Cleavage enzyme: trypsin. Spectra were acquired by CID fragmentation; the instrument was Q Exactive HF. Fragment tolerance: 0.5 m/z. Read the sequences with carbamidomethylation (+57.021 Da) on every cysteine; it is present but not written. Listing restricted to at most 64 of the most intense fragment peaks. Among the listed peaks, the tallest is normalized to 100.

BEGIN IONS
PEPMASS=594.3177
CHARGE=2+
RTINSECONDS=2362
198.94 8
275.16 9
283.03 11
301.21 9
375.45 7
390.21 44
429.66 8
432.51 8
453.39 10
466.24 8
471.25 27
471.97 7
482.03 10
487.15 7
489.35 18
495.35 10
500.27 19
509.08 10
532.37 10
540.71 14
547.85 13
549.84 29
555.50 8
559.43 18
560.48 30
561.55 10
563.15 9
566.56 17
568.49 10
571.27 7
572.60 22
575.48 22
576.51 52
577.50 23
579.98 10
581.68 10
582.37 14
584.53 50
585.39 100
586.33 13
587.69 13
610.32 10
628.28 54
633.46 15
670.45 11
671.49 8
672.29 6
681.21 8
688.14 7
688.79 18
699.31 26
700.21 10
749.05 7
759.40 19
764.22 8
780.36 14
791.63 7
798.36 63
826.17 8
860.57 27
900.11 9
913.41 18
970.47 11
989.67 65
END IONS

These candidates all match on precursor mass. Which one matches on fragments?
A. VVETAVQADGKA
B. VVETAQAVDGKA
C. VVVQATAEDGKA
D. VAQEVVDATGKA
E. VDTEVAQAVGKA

Answer B: VVETAQAVDGKA. Match counts for b and y ions: 14 for A, 18 for B, 9 for C, 5 for D and 5 for E.

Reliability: 0.99
Labelled peaks:
| m/z | ion |
|---|---|
| 275.16 | y_3 |
| 390.21 | y_4 |
| 471.25 | y_5-18 |
| 489.35 | y_5 |
| 495.35 | y_10^2 |
| 500.27 | b_5 |
| 560.48 | y_6 |
| 561.55 | y_6 M+1 |
| 585.39 | precursor-18^2 |
| 610.32 | b_6-18 |
| 628.28 | b_6 |
| 681.21 | b_7-18 |
| 699.31 | b_7 |
| 700.21 | b_7 M+1 |
| 759.40 | y_8 |
| 780.36 | b_8-18 |
| 798.36 | b_8 |
| 860.57 | y_9 |
| 913.41 | b_9 |
| 970.47 | b_10 |
| 989.67 | y_10 |